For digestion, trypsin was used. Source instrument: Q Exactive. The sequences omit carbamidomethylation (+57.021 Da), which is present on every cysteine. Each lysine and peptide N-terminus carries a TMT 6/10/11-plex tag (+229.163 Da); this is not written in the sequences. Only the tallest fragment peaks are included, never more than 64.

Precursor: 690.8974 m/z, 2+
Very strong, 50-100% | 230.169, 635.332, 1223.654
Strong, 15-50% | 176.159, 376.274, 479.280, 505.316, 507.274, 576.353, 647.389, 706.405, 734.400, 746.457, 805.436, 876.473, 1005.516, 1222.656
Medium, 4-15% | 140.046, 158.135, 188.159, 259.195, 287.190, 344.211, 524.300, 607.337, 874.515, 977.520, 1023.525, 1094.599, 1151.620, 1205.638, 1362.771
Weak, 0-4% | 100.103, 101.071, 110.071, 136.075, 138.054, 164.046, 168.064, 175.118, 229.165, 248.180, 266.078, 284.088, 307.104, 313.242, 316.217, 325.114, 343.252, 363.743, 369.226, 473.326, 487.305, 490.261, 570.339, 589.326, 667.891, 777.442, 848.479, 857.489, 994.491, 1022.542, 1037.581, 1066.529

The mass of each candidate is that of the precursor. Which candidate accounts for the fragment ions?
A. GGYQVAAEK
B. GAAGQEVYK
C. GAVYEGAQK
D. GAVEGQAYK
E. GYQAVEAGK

A
Matches (b and y ions) = 16 for A, 4 for B, 4 for C, 4 for D and 4 for E.

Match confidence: 0.99
Ion assignments:
| m/z | ion |
|---|---|
| 230.17 | tag ion |
| 635.33 | b4 |
| 647.39 | y4 |
| 376.27 | y1 |
| 805.44 | b6 |
| 734.40 | b5 |
| 576.35 | y3 |
| 507.27 | b3 |
| 746.46 | y5 |
| 1005.52 | b8 |
| 876.47 | b7 |
| 479.28 | a3 |
| 505.32 | y2 |
| 706.41 | a5 |
| 607.34 | a4 |
| 344.21 | b2 |
| 287.19 | b1 |
| 874.52 | y6 |
| 1094.60 | y8 |
| 259.20 | a1 |
| 977.52 | a8 |
| 1037.58 | y7 |
| 316.22 | a2 |
| 857.49 | y6-NH3 |
| 136.08 | immonium Y |
| 777.44 | a6 |
| 848.48 | a7 |
| 487.31 | y2-H2O |
| 101.07 | immonium Q |